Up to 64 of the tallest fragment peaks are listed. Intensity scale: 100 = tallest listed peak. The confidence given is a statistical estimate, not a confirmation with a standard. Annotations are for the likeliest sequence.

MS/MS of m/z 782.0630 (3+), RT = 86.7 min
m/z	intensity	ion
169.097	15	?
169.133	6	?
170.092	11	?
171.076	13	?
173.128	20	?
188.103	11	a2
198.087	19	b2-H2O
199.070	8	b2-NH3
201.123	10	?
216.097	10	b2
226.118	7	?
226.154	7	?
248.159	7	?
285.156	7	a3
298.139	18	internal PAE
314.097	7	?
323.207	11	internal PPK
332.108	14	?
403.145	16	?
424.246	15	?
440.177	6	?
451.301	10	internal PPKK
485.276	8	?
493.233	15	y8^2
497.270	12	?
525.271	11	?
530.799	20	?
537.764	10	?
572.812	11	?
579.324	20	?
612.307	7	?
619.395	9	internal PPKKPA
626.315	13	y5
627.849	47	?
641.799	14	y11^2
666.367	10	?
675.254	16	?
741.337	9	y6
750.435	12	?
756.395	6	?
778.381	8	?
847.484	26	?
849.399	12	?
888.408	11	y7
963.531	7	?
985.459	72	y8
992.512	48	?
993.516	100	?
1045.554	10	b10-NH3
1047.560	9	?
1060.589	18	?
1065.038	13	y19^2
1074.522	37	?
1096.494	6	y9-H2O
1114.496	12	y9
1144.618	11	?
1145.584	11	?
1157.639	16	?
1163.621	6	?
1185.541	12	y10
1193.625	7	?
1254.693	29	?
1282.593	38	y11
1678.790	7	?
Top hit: QSPPKKPAPMPAEPFDNTTYK, probability 0.90
Molecular formula: C106H162N26O32S | Calculated monoisotopic mass: 2343.1569 Da | Matched intensity: 32% | Cleavages seen: 8 of 20 | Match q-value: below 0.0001 | Taxon: Macaca mulatta

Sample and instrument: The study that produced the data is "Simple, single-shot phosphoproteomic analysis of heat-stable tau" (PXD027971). The study's record names Macaca mulatta and Rattus norvegicus. Proteins were proteolysed with trypsin. Measurements were performed with Q Exactive as the instrument.